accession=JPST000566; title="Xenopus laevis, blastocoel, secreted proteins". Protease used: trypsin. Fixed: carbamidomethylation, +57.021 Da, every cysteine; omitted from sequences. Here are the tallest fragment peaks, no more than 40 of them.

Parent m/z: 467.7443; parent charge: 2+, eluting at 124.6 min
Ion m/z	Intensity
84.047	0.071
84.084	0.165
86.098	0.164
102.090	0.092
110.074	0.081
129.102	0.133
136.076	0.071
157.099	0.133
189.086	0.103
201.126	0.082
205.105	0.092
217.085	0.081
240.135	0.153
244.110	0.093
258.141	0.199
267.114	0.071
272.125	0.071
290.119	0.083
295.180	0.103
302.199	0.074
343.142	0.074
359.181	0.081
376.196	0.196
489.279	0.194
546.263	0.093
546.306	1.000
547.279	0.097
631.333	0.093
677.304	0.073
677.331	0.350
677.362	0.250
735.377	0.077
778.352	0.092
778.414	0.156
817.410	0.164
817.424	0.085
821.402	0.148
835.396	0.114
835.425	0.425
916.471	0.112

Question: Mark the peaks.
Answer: 376.20: y3 | 489.28: y4 | 546.31: y5 | 677.33: y6 | 778.41: y7 | 835.40: y8 | 157.10: b2 | 258.14: b3 | 359.18: y3-NH3 | 817.41: y8-H2O | 240.14: b3-H2O | 129.10: a2 | 290.12: internal-GTM | 86.10: L/I immonium

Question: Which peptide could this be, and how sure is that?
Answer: VGTMGINSR [0.99]

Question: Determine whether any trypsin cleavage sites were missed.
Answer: Missed sites: 0.